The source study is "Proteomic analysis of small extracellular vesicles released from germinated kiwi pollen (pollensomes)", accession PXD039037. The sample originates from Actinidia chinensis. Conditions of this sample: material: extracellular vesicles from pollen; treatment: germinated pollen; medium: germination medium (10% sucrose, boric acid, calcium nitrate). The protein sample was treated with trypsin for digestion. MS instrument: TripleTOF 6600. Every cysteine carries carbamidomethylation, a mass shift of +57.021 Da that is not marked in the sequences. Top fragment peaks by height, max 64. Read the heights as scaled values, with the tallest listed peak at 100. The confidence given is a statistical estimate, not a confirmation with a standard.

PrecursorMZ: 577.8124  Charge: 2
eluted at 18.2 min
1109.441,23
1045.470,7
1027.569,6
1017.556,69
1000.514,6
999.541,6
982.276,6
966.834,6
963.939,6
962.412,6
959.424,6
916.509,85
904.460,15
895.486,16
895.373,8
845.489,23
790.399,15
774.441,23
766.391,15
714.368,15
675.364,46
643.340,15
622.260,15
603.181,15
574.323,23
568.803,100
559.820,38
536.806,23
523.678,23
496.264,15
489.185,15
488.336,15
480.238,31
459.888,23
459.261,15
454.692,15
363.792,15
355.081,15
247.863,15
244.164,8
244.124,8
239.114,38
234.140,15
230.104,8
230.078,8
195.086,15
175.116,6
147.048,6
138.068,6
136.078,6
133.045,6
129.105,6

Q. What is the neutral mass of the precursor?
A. Neutral mass = 2 × (m/z − 1.00728) = 1153.610 Da.

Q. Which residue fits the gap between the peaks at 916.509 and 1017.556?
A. The gap is 101.047, which matches threonine (T), residue mass 101.048.

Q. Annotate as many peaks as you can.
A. 675.364 = y6, 774.441 = y7, 845.489 = y8, 916.509 = y9, 1017.556 = y10, 239.114 = b2, 999.541 = y10-H2O, 1000.514 = y10-NH3, 790.399 = b8-H2O, 904.460 = b9-NH3, 568.803 = parent-H2O^2+, 230.078 = internal ND

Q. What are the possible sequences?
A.
1) HTAAVVNDLSK - 0.99

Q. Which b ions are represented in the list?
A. b2.

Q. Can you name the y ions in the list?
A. y6, y7, y8, y9 and y10.